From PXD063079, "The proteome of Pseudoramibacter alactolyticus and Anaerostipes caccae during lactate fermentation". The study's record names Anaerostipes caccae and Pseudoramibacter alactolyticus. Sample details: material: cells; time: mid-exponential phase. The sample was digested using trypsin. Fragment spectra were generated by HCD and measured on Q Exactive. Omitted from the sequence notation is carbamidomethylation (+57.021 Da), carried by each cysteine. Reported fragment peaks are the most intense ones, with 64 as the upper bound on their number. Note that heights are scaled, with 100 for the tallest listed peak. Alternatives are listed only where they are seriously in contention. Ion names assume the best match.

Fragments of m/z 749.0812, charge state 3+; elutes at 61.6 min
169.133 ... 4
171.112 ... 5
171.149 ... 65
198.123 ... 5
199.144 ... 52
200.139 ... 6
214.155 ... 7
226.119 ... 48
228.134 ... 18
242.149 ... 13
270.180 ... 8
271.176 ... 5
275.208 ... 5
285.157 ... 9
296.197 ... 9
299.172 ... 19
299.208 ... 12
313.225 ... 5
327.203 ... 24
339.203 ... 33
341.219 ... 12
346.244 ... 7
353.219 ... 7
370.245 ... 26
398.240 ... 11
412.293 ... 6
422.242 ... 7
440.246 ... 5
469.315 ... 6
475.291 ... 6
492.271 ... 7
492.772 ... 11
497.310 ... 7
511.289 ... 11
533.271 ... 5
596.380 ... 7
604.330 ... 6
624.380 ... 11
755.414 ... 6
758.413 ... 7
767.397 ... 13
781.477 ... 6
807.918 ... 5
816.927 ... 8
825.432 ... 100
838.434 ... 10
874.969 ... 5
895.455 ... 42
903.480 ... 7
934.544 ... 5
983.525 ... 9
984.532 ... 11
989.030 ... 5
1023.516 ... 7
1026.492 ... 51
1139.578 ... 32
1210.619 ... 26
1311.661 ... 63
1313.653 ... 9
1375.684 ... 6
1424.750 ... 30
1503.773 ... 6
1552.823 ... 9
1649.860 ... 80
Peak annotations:
- y2, 275.208
- y3, 346.244
- y4, 475.291
- y5, 604.330
- y6, 767.397
- y7, 838.434
- y8, 895.455
- y9, 1026.492
- y10, 1139.578
- y11, 1210.619
- y12, 1311.661
- y13, 1424.750
- y14, 1552.823
- y15, 1649.860
- y15^2, 825.432
- y16^2, 874.969
- y17^2, 903.480
- b2, 199.144
- b3, 270.180
- b4, 327.203
- b6, 497.310
- b7, 596.380
- y15-NH3^2, 816.927
- a2, 171.149
- a4, 299.208
- a6, 469.315
- internal VA, 171.112
- internal PQ-CO, 198.123
- internal AK, 200.139
- internal QI-CO, 214.155
- internal PQ, 226.119
- internal VAG, 228.134
- internal QI, 242.149
- internal AGIG, 299.172
- internal PQI, 339.203
- internal VAGI, 341.219
- internal PQITA, 511.289
Leading candidate: VVAGIGVPQITAIMGAYEEAKK (0.99)
Mass error: +1.3 ppm
Source protein: Inosine-5'-monophosphate dehydrogenase (guaB, B0MGB3)
Location: 307-328
Taxon: Anaerostipes caccae
Observed mass: 2244.222 Da
Residues the ladder does not order: none